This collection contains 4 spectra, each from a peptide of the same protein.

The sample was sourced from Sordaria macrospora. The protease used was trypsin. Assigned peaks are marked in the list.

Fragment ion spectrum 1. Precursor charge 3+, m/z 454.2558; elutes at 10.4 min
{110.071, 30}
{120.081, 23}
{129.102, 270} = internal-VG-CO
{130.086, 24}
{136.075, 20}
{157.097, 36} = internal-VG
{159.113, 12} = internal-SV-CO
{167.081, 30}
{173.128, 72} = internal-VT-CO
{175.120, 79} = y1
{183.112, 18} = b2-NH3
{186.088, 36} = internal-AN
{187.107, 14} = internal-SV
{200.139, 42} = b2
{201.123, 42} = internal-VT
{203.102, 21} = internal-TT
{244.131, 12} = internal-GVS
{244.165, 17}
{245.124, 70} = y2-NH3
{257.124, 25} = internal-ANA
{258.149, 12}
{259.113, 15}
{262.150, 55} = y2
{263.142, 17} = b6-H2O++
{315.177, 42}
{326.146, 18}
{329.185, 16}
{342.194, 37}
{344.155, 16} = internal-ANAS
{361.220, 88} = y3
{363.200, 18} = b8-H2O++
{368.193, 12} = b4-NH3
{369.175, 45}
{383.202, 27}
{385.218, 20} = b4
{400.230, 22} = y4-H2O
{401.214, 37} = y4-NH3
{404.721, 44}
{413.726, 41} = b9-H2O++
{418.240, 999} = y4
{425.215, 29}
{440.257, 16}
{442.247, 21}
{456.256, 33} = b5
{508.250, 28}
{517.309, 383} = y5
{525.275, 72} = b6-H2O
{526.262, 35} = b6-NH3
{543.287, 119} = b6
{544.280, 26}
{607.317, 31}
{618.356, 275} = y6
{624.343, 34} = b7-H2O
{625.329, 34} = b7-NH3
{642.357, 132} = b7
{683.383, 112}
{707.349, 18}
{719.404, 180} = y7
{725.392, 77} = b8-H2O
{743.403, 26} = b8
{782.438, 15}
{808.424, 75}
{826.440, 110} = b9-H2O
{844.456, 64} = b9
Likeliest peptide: AKANASVTTVGVSR (probable, 95%)

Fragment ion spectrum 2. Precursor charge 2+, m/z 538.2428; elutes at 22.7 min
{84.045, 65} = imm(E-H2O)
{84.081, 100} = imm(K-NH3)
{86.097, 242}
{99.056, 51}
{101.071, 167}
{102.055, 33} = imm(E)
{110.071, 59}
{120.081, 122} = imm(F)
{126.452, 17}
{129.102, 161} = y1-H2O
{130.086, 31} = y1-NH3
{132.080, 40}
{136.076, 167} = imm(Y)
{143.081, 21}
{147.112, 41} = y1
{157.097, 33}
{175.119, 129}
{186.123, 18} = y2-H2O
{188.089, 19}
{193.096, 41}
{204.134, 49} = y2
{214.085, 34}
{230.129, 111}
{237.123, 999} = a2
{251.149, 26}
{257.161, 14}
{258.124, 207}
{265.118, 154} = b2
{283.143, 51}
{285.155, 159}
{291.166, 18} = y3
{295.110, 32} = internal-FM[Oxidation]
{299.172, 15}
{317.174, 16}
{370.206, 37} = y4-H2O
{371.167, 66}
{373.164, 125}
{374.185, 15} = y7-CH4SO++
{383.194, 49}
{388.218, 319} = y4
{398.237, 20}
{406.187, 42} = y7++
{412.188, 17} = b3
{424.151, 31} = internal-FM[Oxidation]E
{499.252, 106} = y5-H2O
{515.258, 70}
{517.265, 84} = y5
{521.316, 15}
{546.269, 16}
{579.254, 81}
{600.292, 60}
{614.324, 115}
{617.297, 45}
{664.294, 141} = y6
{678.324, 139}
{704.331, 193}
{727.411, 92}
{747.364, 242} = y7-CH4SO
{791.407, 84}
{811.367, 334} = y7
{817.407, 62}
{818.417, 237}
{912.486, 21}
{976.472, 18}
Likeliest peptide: TYFM[Oxidation]EPSGK (secure, 99%)
Further peaks fit a co-eluting peptide: VGQIVQEM[Oxidation]R/2 at m/z 538.28, with b2 at 157.097, y1 at 175.119, b3 at 285.155, b4 at 398.237, y4 at 579.254, y5 at 678.324, y6 at 791.407

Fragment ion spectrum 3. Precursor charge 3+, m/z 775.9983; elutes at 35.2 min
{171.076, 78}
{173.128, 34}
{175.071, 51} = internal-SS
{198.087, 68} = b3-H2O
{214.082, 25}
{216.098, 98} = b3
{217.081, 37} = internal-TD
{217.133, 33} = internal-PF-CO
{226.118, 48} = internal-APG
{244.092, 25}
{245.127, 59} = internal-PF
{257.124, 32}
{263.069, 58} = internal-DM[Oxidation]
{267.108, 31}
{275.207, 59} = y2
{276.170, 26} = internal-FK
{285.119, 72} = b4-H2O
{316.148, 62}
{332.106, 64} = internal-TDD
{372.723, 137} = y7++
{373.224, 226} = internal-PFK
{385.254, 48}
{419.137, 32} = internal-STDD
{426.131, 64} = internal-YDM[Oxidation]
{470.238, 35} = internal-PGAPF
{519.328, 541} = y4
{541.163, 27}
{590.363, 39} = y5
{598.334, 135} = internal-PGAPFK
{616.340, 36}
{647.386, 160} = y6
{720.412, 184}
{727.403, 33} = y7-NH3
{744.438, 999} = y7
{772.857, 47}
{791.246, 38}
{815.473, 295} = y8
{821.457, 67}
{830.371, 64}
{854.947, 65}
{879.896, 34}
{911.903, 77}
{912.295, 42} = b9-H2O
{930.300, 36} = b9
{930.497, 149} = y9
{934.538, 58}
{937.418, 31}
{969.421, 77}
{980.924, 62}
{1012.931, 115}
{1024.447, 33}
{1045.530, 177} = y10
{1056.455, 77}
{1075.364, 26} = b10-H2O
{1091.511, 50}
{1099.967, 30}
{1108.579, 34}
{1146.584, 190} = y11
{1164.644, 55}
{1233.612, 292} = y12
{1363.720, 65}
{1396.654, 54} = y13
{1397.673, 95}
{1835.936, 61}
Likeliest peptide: AGSSSDYDM[Oxidation]YSTDDAPGAPFKK (secure, 99%)

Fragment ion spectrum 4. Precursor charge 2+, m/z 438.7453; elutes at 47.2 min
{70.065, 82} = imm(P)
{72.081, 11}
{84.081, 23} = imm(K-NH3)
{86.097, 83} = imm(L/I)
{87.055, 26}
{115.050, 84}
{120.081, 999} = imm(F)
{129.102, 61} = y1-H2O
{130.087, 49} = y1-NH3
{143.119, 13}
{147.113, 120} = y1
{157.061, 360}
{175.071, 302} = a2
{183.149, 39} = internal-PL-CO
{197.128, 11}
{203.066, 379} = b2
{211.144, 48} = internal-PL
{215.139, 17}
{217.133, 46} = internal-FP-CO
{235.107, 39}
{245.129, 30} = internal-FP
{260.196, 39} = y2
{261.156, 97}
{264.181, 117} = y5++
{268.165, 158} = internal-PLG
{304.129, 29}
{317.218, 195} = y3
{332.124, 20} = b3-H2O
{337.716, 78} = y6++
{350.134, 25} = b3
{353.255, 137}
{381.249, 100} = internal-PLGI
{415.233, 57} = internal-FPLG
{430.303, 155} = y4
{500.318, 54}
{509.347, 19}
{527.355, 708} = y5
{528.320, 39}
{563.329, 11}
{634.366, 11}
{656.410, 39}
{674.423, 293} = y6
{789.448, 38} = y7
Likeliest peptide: SDFPLGIK (secure, 99%)

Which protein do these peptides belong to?
Non-repetitive nucleoporin (SMACR_01145, A0A8S8ZP08).

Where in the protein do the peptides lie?
AGSSSDYDMYSTDDAPGAPFKK (127-148), TYFMEPSGK (364-372), SDFPLGIK (1102-1109), AKANASVTTVGVSR (1118-1131).

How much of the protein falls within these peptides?
A total of 53 of 1440 residues (4%).